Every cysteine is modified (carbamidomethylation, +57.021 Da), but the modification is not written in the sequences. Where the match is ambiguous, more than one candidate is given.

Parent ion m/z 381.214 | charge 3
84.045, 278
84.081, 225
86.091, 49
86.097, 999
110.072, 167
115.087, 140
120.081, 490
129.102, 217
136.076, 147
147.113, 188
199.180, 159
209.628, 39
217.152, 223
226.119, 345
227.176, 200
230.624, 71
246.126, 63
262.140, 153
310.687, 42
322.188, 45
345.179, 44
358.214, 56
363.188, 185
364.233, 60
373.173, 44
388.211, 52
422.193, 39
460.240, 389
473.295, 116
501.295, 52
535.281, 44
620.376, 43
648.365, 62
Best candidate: LLMPQVPTDK, probability 0.99
Matched intensity: 65%; Protein match: Branched-chain-amino-acid aminotransferase (IGS65_002285, A0AAX1K3V3); Order not fixed by the main ion series: P4-V6
Fragment assignments: Q-17 immonium at 84.045 | K-17 immonium at 84.081 | L/I immonium at 86.097 | y1-18 at 129.102 | y1 at 147.113 | a2 at 199.180 | int PQ at 226.119 | b2 at 227.176 | y4^2 at 230.624 | y2 at 262.140 | y3-18 at 345.179 | b3 at 358.214 | y3 at 363.188 | y4 at 460.240

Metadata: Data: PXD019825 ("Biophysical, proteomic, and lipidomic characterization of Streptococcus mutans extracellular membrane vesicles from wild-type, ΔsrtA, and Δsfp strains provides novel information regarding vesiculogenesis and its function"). Material from Streptococcus mutans serotype C was analysed. The proteins underwent trypsin digestion. The measurements were made on Q Exactive HF.